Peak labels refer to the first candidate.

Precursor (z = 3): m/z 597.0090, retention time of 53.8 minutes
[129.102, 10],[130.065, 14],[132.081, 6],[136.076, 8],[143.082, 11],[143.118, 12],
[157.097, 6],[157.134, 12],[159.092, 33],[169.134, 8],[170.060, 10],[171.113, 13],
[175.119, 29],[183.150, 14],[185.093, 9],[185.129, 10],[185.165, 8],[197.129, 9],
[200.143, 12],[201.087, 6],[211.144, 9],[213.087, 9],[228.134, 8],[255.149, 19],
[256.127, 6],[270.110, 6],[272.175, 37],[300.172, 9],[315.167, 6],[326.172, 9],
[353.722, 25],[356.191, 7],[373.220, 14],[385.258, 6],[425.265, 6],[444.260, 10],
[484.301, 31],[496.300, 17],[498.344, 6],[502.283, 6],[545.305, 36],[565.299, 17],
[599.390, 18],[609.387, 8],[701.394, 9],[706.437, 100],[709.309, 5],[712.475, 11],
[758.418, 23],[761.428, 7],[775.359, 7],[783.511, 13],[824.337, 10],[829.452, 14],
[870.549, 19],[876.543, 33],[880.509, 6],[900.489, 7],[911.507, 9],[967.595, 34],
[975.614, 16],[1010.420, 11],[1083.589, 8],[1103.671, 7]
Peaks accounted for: 175.12 (y1 +R), 425.27 (y3 +HL), 496.30 (y4 +A), 609.39 (y5 +I), 706.44 (y6 +P), 353.72 (y6(2+)), 876.54 (y8 +GI), 975.61 (y9 +V), 1103.67 (y10 +Q), 300.17 (b2 +WL), 1083.59 (b10), 701.39 (y13-NH3(2+)), 272.18 (a2), 315.17 (internal SVQ), 159.09 (Imm-W)
Candidates, best first:
  WLAESVQVGIPIAHLR (very strong, 99%)
Intensity explained: 38%
Bond coverage: 9 of 15
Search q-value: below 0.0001
Protein: Aldehyde dehydrogenase (FRAAL4114, Q0RIB4)
Residues: 119-134
Measured neutral mass: 1788.005 Da

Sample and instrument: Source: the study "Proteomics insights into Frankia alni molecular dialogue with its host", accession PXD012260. Origin (species): Frankia alni ACN14a. Experimental condition: strain: ACN14a. Digestion was done with trypsin. For these measurements the instrument was Q Exactive.